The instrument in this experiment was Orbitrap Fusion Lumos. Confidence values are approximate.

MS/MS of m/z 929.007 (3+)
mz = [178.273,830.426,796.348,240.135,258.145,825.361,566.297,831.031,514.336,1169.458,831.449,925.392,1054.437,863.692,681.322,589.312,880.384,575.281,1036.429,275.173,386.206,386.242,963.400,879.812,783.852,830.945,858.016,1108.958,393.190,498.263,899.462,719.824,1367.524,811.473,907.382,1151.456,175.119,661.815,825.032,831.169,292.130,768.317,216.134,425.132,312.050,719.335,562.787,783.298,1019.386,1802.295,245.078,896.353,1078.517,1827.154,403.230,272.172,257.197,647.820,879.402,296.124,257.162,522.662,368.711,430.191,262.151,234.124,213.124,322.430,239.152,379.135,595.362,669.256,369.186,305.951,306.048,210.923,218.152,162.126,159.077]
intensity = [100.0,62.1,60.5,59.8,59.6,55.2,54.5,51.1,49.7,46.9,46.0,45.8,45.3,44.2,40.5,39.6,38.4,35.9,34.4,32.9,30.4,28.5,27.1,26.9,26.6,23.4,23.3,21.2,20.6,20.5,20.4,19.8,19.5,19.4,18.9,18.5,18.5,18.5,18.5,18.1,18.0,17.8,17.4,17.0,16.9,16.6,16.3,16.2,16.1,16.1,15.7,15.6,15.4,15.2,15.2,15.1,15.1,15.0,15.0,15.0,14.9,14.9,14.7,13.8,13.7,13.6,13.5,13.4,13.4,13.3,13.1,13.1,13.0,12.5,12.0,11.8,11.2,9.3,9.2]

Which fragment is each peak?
[(275.173, "y2"), (403.230, "y3"), (566.297, "y4"), (796.348, "y6"), (925.392, "y7"), (1054.437, "y8"), (1169.458, "y9"), (258.145, "b2"), (386.242, "b3"), (514.336, "b4"), (257.162, "y2-18"), (386.206, "y3-17"), (907.382, "y7-18"), (1036.429, "y8-18"), (1151.456, "y9-18"), (1367.524, "y11-98"), (240.135, "b2-18"), (811.473, "b7-98"), (896.353, "parent-98^3+")]

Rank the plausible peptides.
KEKKS[Phospho]LDS[Phospho]DES[Phospho]EDEEDDYQQK
Certainty: secure

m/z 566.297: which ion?
m/z 566.297 = y4; the last 4 residues (YQQK), charge 1+.

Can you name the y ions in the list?
y2, y3, y4, y6, y7, y8 and y9.

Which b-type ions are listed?
b2, b3 and b4.